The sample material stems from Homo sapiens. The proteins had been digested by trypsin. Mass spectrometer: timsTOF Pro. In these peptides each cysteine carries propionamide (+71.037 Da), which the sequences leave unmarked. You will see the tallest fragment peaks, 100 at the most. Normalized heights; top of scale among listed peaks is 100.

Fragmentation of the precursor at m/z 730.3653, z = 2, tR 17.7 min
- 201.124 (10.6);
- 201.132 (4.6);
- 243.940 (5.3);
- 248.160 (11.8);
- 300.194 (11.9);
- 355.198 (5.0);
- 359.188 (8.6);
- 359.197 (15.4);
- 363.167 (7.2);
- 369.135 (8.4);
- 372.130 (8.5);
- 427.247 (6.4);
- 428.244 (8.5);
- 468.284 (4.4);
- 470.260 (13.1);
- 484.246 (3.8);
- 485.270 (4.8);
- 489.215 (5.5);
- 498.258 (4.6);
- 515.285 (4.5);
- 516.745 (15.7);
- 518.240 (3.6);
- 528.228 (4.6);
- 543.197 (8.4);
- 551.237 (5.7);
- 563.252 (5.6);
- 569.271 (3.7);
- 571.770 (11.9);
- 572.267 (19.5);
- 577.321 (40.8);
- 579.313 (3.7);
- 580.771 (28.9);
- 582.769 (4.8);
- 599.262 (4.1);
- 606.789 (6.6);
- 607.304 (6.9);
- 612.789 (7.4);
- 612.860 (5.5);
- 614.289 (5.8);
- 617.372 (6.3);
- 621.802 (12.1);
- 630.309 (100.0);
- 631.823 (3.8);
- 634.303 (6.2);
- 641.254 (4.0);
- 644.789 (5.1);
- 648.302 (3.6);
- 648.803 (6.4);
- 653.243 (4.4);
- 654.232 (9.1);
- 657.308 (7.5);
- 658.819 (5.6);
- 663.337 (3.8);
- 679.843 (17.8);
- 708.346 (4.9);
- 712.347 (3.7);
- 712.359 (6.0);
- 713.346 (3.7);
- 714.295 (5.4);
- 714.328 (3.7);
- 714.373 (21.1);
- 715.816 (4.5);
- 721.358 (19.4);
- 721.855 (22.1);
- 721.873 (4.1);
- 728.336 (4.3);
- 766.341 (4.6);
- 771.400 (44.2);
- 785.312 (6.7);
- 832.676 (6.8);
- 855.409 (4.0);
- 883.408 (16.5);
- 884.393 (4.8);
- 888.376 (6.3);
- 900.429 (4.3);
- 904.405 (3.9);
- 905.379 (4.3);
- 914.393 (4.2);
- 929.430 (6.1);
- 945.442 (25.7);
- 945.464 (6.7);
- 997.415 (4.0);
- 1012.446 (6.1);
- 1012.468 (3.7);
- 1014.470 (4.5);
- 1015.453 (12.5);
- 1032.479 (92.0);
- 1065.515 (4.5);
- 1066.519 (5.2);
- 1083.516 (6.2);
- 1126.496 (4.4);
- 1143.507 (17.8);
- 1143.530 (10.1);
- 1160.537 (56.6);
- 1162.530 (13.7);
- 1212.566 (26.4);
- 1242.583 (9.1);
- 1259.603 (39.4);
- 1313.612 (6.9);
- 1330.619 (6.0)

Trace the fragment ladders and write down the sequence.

The uncharged mass of the precursor at m/z 730.3653 (2+) is 1458.716 Da.

The y series goes from the C-terminus, and its starting value is water plus a proton (19.018):
y2 248.160: +229.142 = perhaps K + T (order unknown)
y? 577.321: +329.161 = a gap that this step does not resolve
y? 714.373: +137.052 = H
y? 771.400: +57.027 = G
y? 945.442: +174.042 = C(+71.04)
y? 1032.479: +87.037 = S
y? 1160.537: +128.058 = Q
y? 1259.603: +99.066 = V
What is left from the last y ion to MH+: 200.12 = perhaps L/I + S, or T + V (order unknown)

The b ions, taken from the N-terminus, build up from a proton (1.007):
b2 201.124: +200.117 = perhaps L/I + S, or T + V (order unknown)
b3 300.194: +99.070 = V
b4 428.244: +128.050 = Q
b5 515.285: +87.041 = S
b? 883.408: +368.123 = a gap that this step does not resolve
b? 1083.516: +200.108 = perhaps L/I + S, or T + V (order unknown)
b? 1212.566: +129.050 = E
b? 1313.612: +101.046 = T
From the final b ion to the whole peptide (MH+ minus water): 128.10 = K

Partial sequence: (200.117 Da)VQSCGH(200.108 Da)ETK.

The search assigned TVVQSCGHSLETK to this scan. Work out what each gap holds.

TV accounts for the 200.117 gap (calc. 200.116).
SL accounts for the 200.108 gap (calc. 200.116).
Peptide mass: 1458.714 Da (calculated).

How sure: very high
Peak labels: 201.124 [b(2)] | 248.160 [y(2)] | 300.194 [b(3)] | 359.188 [y(3)-H2O] | 369.135 [int. CGH] | 428.244 [b(4)] | 489.215 [int. VQSC] | 498.258 [b(5)-NH3] | 515.285 [b(5)] | 516.745 [y(9)^2] | 571.770 [y(10)-H2O^2] | 572.267 [y(10)-NH3^2] | 577.321 [y(5)] | 580.771 [y(10)^2] | 606.789 [b(11)^2] | 621.802 [y(11)-NH3^2] | 630.309 [y(11)^2] | 648.302 [b(12)-H2O^2] | 648.803 [b(12)-NH3^2] | 657.308 [b(12)^2] | 679.843 [y(12)^2] | 714.373 [y(6)] | 721.358 [precursor-H2O^2] | 721.855 [precursor-NH3^2] | 728.336 [b(7)-H2O] | 771.400 [y(7)] | 855.409 [a(8)] | 883.408 [b(8)] | 945.442 [y(8)] | 1014.470 [y(9)-H2O] | 1015.453 [y(9)-NH3] | 1032.479 [y(9)] | 1065.515 [b(10)-H2O] | 1066.519 [b(10)-NH3] | 1083.516 [b(10)] | 1143.507 [y(10)-NH3] | 1160.537 [y(10)] | 1212.566 [b(11)] | 1242.583 [y(11)-NH3] | 1259.603 [y(11)] | 1313.612 [b(12)]